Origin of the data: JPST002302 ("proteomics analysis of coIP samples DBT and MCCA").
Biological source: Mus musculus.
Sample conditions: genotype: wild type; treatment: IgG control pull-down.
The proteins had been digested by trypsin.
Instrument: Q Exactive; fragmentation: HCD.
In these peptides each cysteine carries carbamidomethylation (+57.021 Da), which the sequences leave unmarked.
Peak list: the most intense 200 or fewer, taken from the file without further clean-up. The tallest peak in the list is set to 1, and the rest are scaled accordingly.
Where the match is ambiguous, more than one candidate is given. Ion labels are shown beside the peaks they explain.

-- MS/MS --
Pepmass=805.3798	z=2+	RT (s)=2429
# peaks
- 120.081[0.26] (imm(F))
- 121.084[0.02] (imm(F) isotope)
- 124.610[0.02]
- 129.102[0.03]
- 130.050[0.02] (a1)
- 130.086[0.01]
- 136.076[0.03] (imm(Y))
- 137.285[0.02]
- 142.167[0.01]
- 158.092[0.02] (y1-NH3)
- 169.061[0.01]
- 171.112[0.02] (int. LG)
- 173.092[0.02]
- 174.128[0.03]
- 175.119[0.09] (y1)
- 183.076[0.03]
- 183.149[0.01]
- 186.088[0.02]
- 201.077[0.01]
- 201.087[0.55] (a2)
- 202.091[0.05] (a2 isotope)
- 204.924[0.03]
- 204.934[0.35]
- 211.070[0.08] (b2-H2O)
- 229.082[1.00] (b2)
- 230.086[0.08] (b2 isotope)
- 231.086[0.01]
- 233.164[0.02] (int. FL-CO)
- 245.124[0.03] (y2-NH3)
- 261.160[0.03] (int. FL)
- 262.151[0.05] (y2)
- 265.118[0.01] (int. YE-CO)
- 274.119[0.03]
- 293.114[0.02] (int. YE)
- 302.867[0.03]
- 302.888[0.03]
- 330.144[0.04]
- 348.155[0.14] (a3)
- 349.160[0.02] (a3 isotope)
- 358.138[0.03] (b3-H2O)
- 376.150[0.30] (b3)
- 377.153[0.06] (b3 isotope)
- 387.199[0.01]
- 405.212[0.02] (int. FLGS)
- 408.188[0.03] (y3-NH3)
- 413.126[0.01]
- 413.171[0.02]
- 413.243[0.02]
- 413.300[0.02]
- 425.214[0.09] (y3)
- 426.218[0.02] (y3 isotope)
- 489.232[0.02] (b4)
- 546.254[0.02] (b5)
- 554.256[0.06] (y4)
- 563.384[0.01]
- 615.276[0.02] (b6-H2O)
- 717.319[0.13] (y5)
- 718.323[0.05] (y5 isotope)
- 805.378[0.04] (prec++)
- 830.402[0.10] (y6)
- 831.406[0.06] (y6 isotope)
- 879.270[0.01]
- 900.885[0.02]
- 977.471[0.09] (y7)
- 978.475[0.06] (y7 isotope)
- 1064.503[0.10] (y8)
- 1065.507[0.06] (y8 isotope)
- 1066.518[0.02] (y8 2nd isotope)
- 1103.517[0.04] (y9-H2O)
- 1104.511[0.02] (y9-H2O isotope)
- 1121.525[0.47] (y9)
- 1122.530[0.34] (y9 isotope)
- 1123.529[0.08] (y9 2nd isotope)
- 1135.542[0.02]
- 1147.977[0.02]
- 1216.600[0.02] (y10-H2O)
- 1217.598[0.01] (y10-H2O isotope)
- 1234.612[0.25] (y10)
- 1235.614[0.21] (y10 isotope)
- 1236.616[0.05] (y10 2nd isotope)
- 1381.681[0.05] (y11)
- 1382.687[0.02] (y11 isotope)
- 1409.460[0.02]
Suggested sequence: [+42.0106]-DAFLGSFLYEYSR, leaning